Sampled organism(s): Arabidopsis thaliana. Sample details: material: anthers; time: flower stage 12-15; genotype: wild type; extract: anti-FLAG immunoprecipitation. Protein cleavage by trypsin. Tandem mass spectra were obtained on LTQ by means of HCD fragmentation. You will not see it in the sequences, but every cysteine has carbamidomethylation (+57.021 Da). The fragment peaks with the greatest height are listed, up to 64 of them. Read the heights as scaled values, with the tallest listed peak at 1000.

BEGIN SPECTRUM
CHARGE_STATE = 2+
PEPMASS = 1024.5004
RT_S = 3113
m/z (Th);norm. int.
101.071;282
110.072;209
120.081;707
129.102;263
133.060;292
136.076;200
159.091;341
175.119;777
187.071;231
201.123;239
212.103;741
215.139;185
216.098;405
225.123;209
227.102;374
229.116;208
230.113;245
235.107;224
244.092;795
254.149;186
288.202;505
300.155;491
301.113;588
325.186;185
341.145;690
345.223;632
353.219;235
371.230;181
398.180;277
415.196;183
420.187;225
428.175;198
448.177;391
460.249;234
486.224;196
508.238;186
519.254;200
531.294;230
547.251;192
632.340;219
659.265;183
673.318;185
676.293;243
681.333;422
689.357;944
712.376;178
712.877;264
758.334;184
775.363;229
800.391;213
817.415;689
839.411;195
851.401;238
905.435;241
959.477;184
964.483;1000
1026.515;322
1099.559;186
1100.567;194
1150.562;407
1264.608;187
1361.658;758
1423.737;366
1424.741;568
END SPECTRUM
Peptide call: SFADGFPNLFINNAHDIR [fairly high]
Modifications: none
Mass error: -2.4 ppm
Intensity explained: 20%
From protein: Ribose-phosphate pyrophosphokinase 4 (PRS4, Q680A5)
Species: Arabidopsis thaliana
Order not fixed by the main ion series: S1-F2, A3-F6, P7-L9, F10-I11, N12-D16
Interpreted peaks:
- 110.072: imm. H
- 120.081: imm. F
- 175.119: y1
- 235.107: b2
- 288.202: y2
- 712.376: y12(2+)
- 712.877: y12(2+) 13C
- 839.411: y7
- 1099.559: y9
- 1100.567: y9 13C
- 1423.737: y12
- 1424.741: y12 13C